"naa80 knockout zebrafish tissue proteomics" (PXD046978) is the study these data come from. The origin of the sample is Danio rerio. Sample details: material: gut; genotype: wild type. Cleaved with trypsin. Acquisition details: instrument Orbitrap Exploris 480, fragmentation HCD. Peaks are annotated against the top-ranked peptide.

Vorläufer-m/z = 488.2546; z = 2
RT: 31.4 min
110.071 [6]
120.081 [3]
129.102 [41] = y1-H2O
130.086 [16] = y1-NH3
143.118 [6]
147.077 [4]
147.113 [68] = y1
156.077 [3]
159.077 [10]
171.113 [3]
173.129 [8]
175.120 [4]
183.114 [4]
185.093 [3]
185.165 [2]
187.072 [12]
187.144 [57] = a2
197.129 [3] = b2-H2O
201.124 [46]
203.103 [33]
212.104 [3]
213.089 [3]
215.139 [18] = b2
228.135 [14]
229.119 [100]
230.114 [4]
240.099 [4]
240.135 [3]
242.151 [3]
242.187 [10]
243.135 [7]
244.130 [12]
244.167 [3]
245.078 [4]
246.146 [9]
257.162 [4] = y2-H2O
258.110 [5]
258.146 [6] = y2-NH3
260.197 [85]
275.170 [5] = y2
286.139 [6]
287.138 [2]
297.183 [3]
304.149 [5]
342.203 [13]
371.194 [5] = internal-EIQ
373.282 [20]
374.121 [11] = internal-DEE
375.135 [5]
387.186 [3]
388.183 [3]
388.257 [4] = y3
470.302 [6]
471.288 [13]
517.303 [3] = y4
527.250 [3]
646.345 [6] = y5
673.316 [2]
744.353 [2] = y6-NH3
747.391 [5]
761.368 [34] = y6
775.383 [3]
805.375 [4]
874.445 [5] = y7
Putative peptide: TLDEEIQK
Conf.: very high
Modifications: none
Monoisotopic mass: 974.4920 Da
Error: +2.7 ppm
Explained intensity: 36%
Bond coverage: 7 of 7
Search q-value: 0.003
Organism: Danio rerio
Peptide ends: one end was not made by the enzyme
Residues the ladder does not order: none